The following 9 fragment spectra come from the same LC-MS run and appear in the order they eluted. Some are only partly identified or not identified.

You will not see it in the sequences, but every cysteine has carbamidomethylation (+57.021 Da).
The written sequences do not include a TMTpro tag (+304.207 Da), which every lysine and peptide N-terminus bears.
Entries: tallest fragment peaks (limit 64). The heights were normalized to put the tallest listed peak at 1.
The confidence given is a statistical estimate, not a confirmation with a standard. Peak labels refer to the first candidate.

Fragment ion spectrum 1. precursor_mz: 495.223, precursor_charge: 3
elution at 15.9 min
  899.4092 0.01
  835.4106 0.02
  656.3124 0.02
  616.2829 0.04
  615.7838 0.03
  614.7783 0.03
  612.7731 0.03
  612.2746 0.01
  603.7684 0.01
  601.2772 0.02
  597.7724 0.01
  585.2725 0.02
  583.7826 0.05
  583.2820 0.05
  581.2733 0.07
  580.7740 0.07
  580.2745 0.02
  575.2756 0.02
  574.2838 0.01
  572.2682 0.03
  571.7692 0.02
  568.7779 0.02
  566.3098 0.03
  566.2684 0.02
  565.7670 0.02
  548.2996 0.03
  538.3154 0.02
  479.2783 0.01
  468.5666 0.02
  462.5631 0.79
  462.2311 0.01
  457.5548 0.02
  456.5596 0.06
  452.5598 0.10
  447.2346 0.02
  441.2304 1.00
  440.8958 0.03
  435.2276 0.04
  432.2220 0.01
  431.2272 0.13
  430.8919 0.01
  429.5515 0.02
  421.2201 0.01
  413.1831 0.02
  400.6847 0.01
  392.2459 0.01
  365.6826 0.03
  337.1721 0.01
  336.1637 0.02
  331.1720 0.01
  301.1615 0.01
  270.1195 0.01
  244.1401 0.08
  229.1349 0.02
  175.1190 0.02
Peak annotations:
* 175.1190 = y1
* 392.2459 = b1
* 479.2783 = b2
* 566.3098 = b3
* 899.4092 = b6
* 244.1401 = y2-H2O
* 331.1720 = y3-H3PO4
* 337.1721 = y6-H3PO4 2+
* 548.2996 = b3-H2O
* 835.4106 = b6-CH4SO
* 538.3154 = a3
* 462.5631 = precursor-H3PO4 3+
Peptide matches:
  SSSM(+15.99)ADRS(+79.97)SR 60%
  SSSM(+15.99)ADRSS(+79.97)R 40%
The peaks do not settle the modification site.
From protein: BAG family molecular chaperone regulator 2 (BAG2, O95816)
Precursor neutral mass: 1482.647 Da

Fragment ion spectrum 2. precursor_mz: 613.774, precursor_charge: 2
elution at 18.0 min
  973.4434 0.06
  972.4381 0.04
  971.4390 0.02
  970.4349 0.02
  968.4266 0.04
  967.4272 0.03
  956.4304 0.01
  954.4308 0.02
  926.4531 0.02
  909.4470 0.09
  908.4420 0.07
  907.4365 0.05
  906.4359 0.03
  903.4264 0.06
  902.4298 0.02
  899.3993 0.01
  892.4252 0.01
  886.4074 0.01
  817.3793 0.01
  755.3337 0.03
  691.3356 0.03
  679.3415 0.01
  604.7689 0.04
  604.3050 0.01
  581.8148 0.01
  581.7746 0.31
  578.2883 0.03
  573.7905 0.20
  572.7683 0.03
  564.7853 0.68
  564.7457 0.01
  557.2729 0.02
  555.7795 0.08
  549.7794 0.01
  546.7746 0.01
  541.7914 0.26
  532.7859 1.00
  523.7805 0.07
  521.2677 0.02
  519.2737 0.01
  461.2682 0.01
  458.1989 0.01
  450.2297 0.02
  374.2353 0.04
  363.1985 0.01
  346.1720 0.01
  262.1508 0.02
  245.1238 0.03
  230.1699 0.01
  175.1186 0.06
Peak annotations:
* 175.1186 = y1
* 262.1508 = y2
* 363.1985 = y3
* 450.2297 = y4
* 521.2677 = y5
* 755.3337 = y7
* 245.1238 = y2-NH3
* 346.1720 = y3-NH3
* 604.3050 = y6-CH4SO
* 691.3356 = y7-CH4SO
* 461.2682 = b2-H3PO4
* 679.3415 = b4-H3PO4
* 564.7853 = precursor-H3PO4 2+
* 581.7746 = precursor-CH4SO 2+
* 604.7689 = precursor-H2O 2+
Peptide matches:
  S(+79.97)SM(+15.99)ASTSR 98%
Modifications: phosphorylation on S1 and oxidation on M3
Chemical formula: C38[13C]7H81N12[15N]2O21PS
Monoisotopic mass: 1225.5335 Da
From protein: NF-kappa-B inhibitor-like protein 1 (NFKBIL1, Q9UBC1)
Precursor neutral mass: 1225.533 Da

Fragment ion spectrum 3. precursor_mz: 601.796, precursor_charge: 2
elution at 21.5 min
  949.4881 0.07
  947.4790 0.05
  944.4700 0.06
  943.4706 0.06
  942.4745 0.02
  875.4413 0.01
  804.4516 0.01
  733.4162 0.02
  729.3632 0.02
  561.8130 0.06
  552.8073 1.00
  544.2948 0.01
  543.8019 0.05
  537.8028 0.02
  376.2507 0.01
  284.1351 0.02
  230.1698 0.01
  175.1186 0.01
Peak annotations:
* 175.1186 = y1
* 376.2507 = b1
* 733.4162 = b6
* 804.4516 = b7
* 729.3632 = y9-H3PO4
* 552.8073 = precursor-H3PO4 2+
Peptide matches:
  AAGGATAGS(+79.97)R 90%
Modifications: phosphorylation on S9
Chemical formula: C39[13C]7H81N14[15N]2O19P
Monoisotopic mass: 1201.5777 Da
From protein: Phosphatidylinositol-3-phosphate phosphatase MTMR1 (MTMR1, Q13613)
Precursor neutral mass: 1201.577 Da

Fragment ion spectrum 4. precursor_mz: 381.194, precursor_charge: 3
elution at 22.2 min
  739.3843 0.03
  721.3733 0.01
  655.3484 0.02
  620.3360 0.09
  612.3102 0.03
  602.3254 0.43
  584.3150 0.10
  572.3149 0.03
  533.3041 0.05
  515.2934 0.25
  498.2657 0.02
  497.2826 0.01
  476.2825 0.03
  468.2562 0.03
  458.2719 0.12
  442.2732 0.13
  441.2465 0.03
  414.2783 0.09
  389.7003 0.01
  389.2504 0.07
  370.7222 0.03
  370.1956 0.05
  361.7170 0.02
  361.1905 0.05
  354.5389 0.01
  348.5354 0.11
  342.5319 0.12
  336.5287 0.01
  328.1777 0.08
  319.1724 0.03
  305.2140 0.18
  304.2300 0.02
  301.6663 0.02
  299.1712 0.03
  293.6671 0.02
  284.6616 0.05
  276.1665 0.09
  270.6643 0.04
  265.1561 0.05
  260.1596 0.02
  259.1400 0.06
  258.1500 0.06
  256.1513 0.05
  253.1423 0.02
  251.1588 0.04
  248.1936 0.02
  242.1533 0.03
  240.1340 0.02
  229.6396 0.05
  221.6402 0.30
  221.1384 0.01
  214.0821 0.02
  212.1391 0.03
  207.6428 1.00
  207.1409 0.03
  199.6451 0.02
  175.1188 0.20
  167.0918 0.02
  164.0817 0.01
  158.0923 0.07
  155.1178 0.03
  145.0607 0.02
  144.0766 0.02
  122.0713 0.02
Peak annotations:
* 175.1188 = y1
* 276.1665 = y2
* 389.2504 = y3
* 476.2825 = y4
* 533.3041 = y5
* 442.2732 = b1
* 221.6402 = b1 2+
* 158.0923 = y1-NH3
* 259.1400 = y2-NH3
* 458.2719 = y4-H2O
* 229.6396 = y4-H2O 2+
* 515.2934 = y5-H2O
* 258.1500 = y5-H2O 2+
* 602.3254 = y6-H3PO4
* 301.6663 = y6-H3PO4 2+
* 256.1513 = b2-H3PO4 2+
* 284.6616 = b3-H3PO4 2+
* 655.3484 = b4-H3PO4
* 328.1777 = b4-H3PO4 2+
* 414.2783 = a1
* 348.5354 = precursor-H3PO4 3+
* 145.0607 = GS internal
* 305.2140 = tag ion
Peptide matches:
  HS(+79.97)GSLTR 60%
  HSGS(+79.97)LTR 40%
The peaks do not settle the modification site.
From protein: Phospholipid-transporting ATPase IH (ATP11A, P98196)
Precursor neutral mass: 1140.560 Da

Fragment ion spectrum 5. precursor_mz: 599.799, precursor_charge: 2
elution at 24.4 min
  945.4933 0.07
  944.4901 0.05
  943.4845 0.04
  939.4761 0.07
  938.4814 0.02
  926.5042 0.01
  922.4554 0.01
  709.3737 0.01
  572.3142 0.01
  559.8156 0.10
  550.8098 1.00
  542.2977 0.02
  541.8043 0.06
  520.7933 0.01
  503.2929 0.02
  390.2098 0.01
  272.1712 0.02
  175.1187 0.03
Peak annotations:
* 175.1187 = y1
* 390.2098 = y4
* 503.2929 = y5
* 572.3142 = y6-H3PO4
* 709.3737 = y7-H3PO4
* 926.5042 = b7-H3PO4
* 550.8098 = precursor-H3PO4 2+
Peptide matches:
  SHS(+79.97)LSGAR 65%
  S(+79.97)HSLSGAR 35%
The peaks do not settle the modification site.
From protein: Transmembrane protein 184B (TMEM184B, Q9Y519)
Precursor neutral mass: 1197.583 Da

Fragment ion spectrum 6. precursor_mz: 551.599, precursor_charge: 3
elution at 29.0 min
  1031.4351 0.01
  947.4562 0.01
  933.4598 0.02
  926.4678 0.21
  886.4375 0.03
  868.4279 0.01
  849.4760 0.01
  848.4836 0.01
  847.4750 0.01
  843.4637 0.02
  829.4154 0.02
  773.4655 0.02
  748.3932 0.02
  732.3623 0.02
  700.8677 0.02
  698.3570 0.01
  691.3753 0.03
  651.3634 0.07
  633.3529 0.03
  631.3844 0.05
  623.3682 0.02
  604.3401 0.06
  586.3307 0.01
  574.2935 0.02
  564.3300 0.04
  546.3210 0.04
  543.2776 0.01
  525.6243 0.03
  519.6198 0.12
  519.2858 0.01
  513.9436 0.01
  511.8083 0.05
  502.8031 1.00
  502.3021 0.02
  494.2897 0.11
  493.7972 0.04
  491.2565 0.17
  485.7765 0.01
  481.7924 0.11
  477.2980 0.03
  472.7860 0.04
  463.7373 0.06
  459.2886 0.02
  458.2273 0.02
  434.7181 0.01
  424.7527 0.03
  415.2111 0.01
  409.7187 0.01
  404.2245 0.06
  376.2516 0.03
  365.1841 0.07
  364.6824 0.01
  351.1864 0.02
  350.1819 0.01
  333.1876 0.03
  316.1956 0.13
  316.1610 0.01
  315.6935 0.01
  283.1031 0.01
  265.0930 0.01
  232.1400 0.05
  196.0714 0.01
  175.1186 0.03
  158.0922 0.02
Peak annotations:
* 175.1186 = y1
* 232.1400 = y2
* 333.1876 = y3
* 404.2245 = y4
* 491.2565 = y5
* 604.3401 = y6
* 691.3753 = y7
* 748.3932 = y8
* 376.2516 = b1
* 477.2980 = b2
* 564.3300 = b3
* 651.3634 = b4
* 158.0922 = y1-NH3
* 316.1610 = y3-NH3
* 586.3307 = y6-H2O
* 459.2886 = b2-H2O
* 546.3210 = b3-H2O
* 633.3529 = b4-H2O
* 1031.4351 = b8-H2O
* 623.3682 = a4
Peptide matches:
  ATSSSS(+79.97)GSLSATGR 50%
  ATSSS(+79.97)SGSLSATGR 45%
The peaks do not settle the modification site.
From protein: Lamin-B2 (LMNB2, Q03252)
Precursor neutral mass: 1651.775 Da

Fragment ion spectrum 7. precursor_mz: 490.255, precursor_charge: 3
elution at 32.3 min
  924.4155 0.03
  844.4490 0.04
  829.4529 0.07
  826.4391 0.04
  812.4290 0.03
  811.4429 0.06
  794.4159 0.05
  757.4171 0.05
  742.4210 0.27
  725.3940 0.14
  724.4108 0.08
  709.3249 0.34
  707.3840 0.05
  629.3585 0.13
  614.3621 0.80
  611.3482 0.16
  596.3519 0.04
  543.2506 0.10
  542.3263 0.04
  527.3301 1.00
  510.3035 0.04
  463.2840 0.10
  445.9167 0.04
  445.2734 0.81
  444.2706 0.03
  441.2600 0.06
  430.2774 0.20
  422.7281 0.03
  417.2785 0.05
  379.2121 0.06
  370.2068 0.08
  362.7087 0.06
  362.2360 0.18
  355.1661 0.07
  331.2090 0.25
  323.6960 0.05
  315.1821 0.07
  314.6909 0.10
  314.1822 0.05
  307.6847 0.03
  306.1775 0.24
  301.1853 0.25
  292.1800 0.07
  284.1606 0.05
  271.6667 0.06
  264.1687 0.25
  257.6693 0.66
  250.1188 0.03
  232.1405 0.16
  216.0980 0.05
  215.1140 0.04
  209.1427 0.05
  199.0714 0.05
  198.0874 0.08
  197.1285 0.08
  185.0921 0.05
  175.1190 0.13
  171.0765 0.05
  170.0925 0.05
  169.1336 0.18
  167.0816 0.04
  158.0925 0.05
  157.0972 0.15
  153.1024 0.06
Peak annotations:
* 175.1190 = y1
* 232.1405 = y2
* 331.2090 = y3
* 430.2774 = y4
* 527.3301 = y5
* 264.1687 = y5 2+
* 614.3621 = y6
* 307.6847 = y6 2+
* 742.4210 = y7
* 829.4529 = y8
* 362.2360 = b1
* 543.2506 = b2
* 158.0925 = y1-NH3
* 215.1140 = y2-NH3
* 314.1822 = y3-NH3
* 510.3035 = y5-NH3
* 596.3519 = y6-H2O
* 724.4108 = y7-H2O
* 725.3940 = y7-NH3
* 362.7087 = y7-H2O 2+
* 811.4429 = y8-H2O
* 812.4290 = y8-NH3
* 445.2734 = b2-H3PO4
* 542.3263 = b3-H3PO4
* 629.3585 = b4-H3PO4
* 709.3249 = b4-H2O
* 757.4171 = b5-H3PO4
* 844.4490 = b6-H3PO4
* 924.4155 = b6-H2O
* 157.0972 = VG internal
* 167.0816 = PS-H2O internal
* 169.1336 = PV-CO internal
* 185.0921 = PS internal
* 197.1285 = PV internal
* 198.0874 = SQ-H2O internal
* 216.0980 = SQ internal
* 284.1606 = SPV internal
Peptide matches:
  GT(+79.97)PSQSPVVGR 99%
Modifications: phosphorylation on T2
Chemical formula: C53[13C]7H103N16[15N]2O22P
Monoisotopic mass: 1467.7407 Da
From protein: Arf-GAP domain and FG repeat-containing protein 1 (AGFG1, P52594)
Precursor neutral mass: 1467.743 Da

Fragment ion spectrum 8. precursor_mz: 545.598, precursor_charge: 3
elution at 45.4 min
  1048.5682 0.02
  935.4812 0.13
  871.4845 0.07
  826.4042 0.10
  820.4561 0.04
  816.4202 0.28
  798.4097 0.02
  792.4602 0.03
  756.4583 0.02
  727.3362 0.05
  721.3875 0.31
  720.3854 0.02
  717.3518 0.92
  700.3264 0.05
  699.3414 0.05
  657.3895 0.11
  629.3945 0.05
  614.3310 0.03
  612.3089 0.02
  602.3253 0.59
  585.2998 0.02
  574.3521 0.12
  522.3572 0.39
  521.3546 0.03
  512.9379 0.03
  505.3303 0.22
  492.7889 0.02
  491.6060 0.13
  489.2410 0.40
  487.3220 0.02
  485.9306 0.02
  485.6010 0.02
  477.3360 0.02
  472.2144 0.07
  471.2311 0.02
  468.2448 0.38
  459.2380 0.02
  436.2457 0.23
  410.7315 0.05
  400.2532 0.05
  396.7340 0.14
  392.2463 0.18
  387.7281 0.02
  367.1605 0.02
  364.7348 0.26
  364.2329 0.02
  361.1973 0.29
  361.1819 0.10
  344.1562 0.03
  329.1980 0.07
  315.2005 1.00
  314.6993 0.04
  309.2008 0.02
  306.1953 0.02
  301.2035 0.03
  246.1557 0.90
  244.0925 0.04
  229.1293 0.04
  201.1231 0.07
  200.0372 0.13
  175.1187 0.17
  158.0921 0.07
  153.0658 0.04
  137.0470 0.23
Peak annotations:
* 175.1187 = y1
* 246.1557 = y2
* 361.1819 = y3
* 489.2410 = y4
* 602.3253 = y5
* 717.3518 = y6
* 816.4202 = y7
* 392.2463 = b1
* 505.3303 = b2
* 158.0921 = y1-NH3
* 229.1293 = y2-NH3
* 344.1562 = y3-NH3
* 471.2311 = y4-H2O
* 472.2144 = y4-NH3
* 585.2998 = y5-NH3
* 699.3414 = y6-H2O
* 700.3264 = y6-NH3
* 798.4097 = y7-H2O
* 487.3220 = b2-H2O
* 574.3521 = b3-H3PO4
* 721.3875 = b4-H3PO4
* 820.4561 = b5-H3PO4
* 935.4812 = b6-H3PO4
* 1048.5682 = b7-H3PO4
* 477.3360 = a2
* 512.9379 = precursor-H3PO4 3+
* 244.0925 = QD internal
Peptide matches:
  SLS(+79.97)M(+15.99)VDLQDAR 99%
Modifications: phosphorylation on S3 and oxidation on M4
Chemical formula: C58[13C]7H113N16[15N]2O26PS
Monoisotopic mass: 1633.7707 Da
From protein: Disabled homolog 2-interacting protein (DAB2IP, Q5VWQ8)
Precursor neutral mass: 1633.772 Da

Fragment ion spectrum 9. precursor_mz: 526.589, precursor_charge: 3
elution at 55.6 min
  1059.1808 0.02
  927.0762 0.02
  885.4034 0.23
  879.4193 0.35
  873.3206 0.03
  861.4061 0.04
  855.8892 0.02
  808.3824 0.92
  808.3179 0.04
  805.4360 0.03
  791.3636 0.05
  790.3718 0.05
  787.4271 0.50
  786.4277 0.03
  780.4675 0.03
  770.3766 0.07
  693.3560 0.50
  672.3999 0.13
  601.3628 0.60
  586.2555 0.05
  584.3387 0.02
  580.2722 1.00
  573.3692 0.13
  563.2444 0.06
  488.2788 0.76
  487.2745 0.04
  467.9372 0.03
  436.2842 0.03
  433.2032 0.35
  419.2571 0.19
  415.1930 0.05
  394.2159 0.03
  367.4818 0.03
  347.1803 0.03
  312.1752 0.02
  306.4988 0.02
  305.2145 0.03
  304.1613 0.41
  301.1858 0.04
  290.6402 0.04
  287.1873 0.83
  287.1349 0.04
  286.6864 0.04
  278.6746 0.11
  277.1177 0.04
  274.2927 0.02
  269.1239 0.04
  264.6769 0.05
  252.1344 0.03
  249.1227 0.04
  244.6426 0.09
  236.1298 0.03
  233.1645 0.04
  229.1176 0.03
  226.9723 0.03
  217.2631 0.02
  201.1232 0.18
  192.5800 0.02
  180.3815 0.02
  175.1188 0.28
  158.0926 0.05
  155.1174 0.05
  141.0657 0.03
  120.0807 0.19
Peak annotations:
* 175.1188 = y1
* 304.1613 = y2
* 433.2032 = y3
* 580.2722 = y4
* 290.6402 = y4 2+
* 693.3560 = y5
* 347.1803 = y5 2+
* 808.3824 = y6
* 879.4193 = y7
* 419.2571 = b1
* 586.2555 = b2
* 770.3766 = b4
* 885.4034 = b5
* 158.0926 = y1-NH3
* 287.1349 = y2-NH3
* 415.1930 = y3-H2O
* 563.2444 = y4-NH3
* 790.3718 = y6-H2O
* 791.3636 = y6-NH3
* 861.4061 = y7-H2O
* 488.2788 = b2-H3PO4
* 601.3628 = b3-H3PO4
* 672.3999 = b4-H3PO4
* 787.4271 = b5-H3PO4
* 201.1232 = DI-CO internal
* 229.1176 = DI internal
* 249.1227 = FE-CO internal
* 277.1177 = FE internal
* 120.0807 = imm. F
* 305.2145 = tag ion
Peptide matches:
  NS(+79.97)LADIFEER 99%
Modifications: phosphorylation on S2
Chemical formula: C59[13C]7H106N15[15N]2O25P
Monoisotopic mass: 1576.7459 Da
From protein: Microtubule-actin cross-linking factor 1, isoforms 6/7 (MACF1, O94854)
Precursor neutral mass: 1576.745 Da

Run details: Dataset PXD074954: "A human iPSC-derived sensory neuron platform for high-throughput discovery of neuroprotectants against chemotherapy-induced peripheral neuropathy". Organism of origin: Homo sapiens. Recorded for this sample: run type: fraction series; extract: Fe-NTA phosphopeptide enrichment; fraction: 21. The digesting enzyme was trypsin. Tandem mass spectra were obtained on Orbitrap Ascend by means of HCD fragmentation.